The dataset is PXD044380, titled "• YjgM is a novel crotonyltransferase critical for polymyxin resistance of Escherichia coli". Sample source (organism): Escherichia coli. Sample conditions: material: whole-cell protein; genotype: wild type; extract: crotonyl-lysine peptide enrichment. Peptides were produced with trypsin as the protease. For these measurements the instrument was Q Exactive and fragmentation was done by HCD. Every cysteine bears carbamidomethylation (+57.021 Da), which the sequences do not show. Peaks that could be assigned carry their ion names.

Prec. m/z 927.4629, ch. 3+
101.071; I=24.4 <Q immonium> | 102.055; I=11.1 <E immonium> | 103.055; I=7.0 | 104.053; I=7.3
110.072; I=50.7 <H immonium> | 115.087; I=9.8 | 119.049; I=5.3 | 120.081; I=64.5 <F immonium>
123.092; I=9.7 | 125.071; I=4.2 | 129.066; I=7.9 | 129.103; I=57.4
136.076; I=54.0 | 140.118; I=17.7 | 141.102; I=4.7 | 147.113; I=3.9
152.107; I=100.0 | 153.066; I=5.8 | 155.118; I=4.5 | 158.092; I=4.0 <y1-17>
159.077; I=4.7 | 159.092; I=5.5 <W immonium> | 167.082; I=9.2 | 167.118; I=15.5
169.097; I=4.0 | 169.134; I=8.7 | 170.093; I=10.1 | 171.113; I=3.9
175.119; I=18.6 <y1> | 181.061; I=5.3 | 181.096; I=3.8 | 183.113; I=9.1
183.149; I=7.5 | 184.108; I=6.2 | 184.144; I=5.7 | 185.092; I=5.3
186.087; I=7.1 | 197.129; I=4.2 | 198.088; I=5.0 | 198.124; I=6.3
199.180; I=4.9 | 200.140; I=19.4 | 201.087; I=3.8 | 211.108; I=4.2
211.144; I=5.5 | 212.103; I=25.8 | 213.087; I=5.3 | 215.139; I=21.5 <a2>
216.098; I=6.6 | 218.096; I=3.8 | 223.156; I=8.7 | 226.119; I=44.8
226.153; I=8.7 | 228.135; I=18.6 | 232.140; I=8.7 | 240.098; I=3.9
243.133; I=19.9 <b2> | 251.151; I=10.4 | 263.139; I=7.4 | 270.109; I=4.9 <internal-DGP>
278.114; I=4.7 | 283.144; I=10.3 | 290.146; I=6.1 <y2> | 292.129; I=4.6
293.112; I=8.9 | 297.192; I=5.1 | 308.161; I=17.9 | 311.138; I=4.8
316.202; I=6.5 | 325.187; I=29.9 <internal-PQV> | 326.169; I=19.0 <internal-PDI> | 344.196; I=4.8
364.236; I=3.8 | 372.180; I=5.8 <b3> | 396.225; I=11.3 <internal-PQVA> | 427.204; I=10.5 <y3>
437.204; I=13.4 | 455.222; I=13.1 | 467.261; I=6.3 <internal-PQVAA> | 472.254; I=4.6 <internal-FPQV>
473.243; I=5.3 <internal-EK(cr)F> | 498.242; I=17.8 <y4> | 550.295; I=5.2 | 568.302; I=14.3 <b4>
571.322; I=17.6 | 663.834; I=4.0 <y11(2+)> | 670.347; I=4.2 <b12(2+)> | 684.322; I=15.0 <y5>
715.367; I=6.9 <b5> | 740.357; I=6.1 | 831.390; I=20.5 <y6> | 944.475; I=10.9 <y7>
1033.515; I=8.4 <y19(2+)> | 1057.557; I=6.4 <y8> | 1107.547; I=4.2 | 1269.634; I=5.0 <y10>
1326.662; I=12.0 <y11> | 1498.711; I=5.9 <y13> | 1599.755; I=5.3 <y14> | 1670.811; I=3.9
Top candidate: LEEK(cr)FPQVAATGDGPDIIFWAHDR 0.99
Modifications: crotonylation on K4
Formula: C128H186N32O38
Calculated monoisotopic mass: 2779.3606 Da
Matched intensity: 38%
Cleavages seen: 17 of 23
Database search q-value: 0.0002
Protein: Maltose/maltodextrin-binding periplasmic protein (malE, P0AEY0)
Protein positions: 69-92
Measured neutral mass: 2779.367 Da
Residues whose order the peaks leave open: L1-E2, P6-A10, P15-D16